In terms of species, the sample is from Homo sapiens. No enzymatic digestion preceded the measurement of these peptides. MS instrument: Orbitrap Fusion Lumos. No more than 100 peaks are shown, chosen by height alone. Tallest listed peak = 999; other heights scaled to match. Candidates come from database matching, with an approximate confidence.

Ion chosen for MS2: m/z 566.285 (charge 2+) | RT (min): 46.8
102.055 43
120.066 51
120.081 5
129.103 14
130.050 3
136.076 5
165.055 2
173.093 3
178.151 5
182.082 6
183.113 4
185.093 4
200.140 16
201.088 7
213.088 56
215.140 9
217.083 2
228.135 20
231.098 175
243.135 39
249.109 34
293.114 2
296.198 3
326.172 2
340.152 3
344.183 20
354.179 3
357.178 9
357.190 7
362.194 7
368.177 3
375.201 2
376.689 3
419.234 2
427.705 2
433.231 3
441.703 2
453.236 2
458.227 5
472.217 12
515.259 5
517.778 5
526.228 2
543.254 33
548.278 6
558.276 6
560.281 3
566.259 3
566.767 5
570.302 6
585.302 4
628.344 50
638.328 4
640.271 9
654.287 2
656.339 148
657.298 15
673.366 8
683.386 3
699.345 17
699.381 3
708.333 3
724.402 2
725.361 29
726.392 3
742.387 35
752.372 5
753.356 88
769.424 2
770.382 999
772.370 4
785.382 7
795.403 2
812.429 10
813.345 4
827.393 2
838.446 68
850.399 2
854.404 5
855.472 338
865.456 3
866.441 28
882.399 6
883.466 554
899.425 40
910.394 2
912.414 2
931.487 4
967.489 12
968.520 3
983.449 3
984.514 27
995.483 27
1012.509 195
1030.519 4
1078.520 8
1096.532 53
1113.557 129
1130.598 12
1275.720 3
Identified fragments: 120.07 (y1 +T); 249.11 (y2 +E); 362.19 (y3 +I); 931.49 (y8); 201.09 (b2 +AE); 357.19 (b3 +R); 472.22 (b4 +D); 543.25 (b5 +A); 656.34 (b6 +L); 770.38 (b7 +N); 883.47 (b8 +I); 1012.51 (b9 +E); 102.06 (y1-18); 231.10 (y2-18); 344.18 (y3-18); 458.23 (y4-18); 526.23 (b5-17); 638.33 (b6-18); 752.37 (b7-18); 753.36 (b7-17); 376.69 (b7-18^2); 865.46 (b8-18); 866.44 (b8-17); 433.23 (b8-18^2); 995.48 (b9-17); 173.09 (a2); 515.26 (a5); 628.34 (a6); 742.39 (a7); 855.47 (a8); 984.51 (a9); 200.14 (LN-28 internal); 215.14 (IE-28 internal); 228.14 (LN internal); 243.14 (IE internal); 357.18 (NIE internal)
Possible identities:
1. AERDALNIET (99%)
Modifications: none
Calculated monoisotopic mass: 1130.5568 Da
Explained intensity: 82%
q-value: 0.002
Precursor neutral mass: 1130.555 Da